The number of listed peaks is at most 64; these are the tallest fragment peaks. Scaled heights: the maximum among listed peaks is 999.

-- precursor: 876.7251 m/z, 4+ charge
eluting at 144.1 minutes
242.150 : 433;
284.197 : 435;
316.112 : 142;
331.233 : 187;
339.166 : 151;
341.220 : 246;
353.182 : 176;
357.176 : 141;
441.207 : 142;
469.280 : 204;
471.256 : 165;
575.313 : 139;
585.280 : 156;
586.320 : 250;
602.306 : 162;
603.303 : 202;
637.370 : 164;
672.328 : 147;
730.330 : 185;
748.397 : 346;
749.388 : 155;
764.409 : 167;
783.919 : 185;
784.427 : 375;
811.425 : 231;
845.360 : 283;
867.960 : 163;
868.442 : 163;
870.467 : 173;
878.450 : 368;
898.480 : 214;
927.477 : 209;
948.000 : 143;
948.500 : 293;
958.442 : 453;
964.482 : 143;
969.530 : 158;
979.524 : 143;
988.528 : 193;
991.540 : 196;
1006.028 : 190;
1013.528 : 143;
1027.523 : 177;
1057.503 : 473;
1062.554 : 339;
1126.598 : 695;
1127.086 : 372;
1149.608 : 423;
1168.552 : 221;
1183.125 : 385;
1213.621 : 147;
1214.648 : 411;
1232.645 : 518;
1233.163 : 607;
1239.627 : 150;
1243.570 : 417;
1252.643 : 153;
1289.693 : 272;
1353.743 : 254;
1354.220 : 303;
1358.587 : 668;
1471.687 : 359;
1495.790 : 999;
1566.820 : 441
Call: VQLQTTQGAIVIELDAEKAPK[Carbamidomethyl]SVENFLSYVR
Reliability: 40%
Alternatives: anything else [60%]
Observed mass: 3502.871 Da
Annotation: 242.150 -> internal-GAI, 284.197 -> internal-AIV, 316.112 -> internal-DAE, 341.220 -> b_3, 469.280 -> b_4, 471.256 -> internal-QLQT, 637.370 -> y_5, 748.397 -> y_12²⁺, 783.919 -> y_13²⁺, 784.427 -> y_6, 898.480 -> y_7, 927.477 -> b_9, 948.000 -> y_16²⁺, 948.500 -> y_16²⁺ isotope, 969.530 -> b_18²⁺, 1027.523 -> y_8, 1126.598 -> y_9, 1183.125 -> y_20²⁺, 1213.621 -> y_10, 1232.645 -> y_21²⁺, 1495.790 -> y_12, 1566.820 -> y_13

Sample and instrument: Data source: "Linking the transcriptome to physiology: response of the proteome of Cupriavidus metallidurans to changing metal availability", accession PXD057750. The sample was obtained from Cupriavidus metallidurans CH34. Sample details: medium: Tris-buffered mineral salt medium with sodium gluconate. Proteolytic enzyme: trypsin. These are HCD spectra acquired on Orbitrap Exploris 480.